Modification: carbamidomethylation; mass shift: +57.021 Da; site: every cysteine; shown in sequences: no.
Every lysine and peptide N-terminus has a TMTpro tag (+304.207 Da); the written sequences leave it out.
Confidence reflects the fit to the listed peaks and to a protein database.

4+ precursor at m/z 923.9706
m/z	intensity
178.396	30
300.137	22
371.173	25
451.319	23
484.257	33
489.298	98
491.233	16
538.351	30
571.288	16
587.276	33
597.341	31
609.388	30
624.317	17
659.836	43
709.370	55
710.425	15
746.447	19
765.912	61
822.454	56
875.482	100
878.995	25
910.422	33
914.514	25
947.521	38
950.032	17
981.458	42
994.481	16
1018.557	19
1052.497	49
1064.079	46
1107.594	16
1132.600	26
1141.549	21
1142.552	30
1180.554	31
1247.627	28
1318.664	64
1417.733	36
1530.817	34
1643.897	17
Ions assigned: 451.319 [y1 +K] | 538.351 [y2 +S] | 609.388 [y3 +A] | 746.447 [y4 +H] | 947.521 [y7 +GGS] | 1018.557 [y8 +A] | 1132.600 [y9 +N] | 1247.627 [y10 +D] | 624.317 [y10^2] | 1318.664 [y11 +A] | 659.836 [y11^2] | 1417.733 [y12 +V] | 709.370 [y12^2] | 1530.817 [y13 +L] | 765.912 [y13^2] | 1643.897 [y14 +I] | 822.454 [y14^2] | 878.995 [y15^2 +L] | 914.514 [y16^2 +A] | 950.032 [y17^2 +A] | 1064.079 [y19^2 +PM] | 1107.594 [y20^2 +S] | 587.276 [b2 +TT[+79.9663]] | 910.422 [b5 +PPE] | 981.458 [b6 +A] | 1052.497 [b7 +A] | 1180.554 [b8 +Q] | 489.298 [b2-H3PO4] | 300.137 [internal PMA] | 371.173 [internal PMAA] | 484.257 [internal PMAAL] | 597.341 [internal PMAALI]
Match: TT[+79.9663]PPEAAQNGQSPMAALILVADNAGGSHASK (50%); T[+79.9663]TPPEAAQNGQSPMAALILVADNAGGSHASK (50%)
Species: Homo sapiens

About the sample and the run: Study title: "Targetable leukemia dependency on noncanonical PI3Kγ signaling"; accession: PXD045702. organism=Homo sapiens. Sample conditions: extract: phosphopeptide enrichment (Fe-NTA). Enzymatic digestion was performed using trypsin. Instrument used: Orbitrap Fusion Lumos. Fragmentation used: HCD.